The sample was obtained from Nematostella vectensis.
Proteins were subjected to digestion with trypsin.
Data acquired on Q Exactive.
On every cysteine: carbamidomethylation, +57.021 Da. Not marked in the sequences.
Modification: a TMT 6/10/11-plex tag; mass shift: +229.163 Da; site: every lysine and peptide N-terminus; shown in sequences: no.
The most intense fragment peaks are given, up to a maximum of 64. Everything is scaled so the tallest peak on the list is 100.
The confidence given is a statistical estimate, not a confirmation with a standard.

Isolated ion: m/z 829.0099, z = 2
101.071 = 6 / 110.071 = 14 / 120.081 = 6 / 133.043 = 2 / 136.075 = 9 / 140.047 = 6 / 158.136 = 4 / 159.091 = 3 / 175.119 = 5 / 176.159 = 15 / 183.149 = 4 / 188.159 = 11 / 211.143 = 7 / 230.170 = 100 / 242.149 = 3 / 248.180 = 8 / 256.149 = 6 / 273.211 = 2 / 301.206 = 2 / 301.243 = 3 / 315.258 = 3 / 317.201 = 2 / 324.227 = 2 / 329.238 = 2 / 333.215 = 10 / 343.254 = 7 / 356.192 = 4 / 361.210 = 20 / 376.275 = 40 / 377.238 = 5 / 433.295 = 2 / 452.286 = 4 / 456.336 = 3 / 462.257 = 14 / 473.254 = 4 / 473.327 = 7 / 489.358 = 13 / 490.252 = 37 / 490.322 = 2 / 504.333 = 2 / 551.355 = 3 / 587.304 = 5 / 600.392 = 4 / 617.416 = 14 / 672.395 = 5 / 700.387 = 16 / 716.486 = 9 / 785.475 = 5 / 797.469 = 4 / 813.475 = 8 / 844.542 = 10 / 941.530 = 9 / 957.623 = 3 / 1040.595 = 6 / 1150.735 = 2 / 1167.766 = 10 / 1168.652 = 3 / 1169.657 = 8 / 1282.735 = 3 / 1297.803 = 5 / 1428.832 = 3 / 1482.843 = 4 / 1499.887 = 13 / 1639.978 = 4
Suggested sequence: MEPLIQVQIK (confidence 99%)
Calculated monoisotopic mass: 1656.0050 Da | Mass error: +0.2 ppm | Explained intensity: 67% | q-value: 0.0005 | Source protein: Dynactin subunit 3 (NEMVEDRAFT_v1g241150, A7RWD0) | Residues: 131-140 | Organism: Nematostella vectensis | Precursor neutral mass: 1656.005 Da
Fragment ions: [(101.071, "Q immonium"), (183.149, "int. PL-CO"), (211.143, "int. PL"), (230.170, "tag ion"), (242.149, "int. IQ"), (324.227, "int. PLI"), (333.215, "a1"), (356.192, "int. QVQ"), (361.210, "b1"), (376.275, "y1"), (452.286, "int. PLIQ"), (462.257, "a2"), (489.358, "y2"), (490.252, "b2"), (551.355, "int. PLIQV"), (587.304, "b3"), (600.392, "y3-NH3"), (617.416, "y3"), (672.395, "a4"), (700.387, "b4"), (716.486, "y4"), (785.475, "a5"), (813.475, "b5"), (844.542, "y5"), (941.530, "b6"), (957.623, "y6"), (1040.595, "b7"), (1150.735, "y8-NH3"), (1167.766, "y8"), (1168.652, "b8")]